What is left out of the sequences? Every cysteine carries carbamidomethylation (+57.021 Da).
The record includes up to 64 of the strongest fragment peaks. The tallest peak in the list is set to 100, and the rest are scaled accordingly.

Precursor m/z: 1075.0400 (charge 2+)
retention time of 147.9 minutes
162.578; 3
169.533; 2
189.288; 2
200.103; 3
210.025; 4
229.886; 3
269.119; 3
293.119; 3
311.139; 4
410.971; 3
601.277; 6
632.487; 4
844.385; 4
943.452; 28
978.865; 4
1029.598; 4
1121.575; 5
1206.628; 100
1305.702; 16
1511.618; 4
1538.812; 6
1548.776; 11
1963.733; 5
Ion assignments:
y10 1206.628
y11 1305.702
y13 1548.776
b5 601.277
b7 844.385
b8 943.452
Sequence: LKEDDGWVPITTMLNFNR
Reliability: 60%
Neutral mass: 2148.065 Da

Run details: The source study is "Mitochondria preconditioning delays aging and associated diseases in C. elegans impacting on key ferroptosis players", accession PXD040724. The sample was sourced from Caenorhabditis elegans. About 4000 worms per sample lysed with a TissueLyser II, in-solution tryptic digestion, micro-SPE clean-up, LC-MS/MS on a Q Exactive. The sample: material: whole worms; extract: tryptic digest of worm lysate. The digestion used trypsin. Instrument: Q Exactive.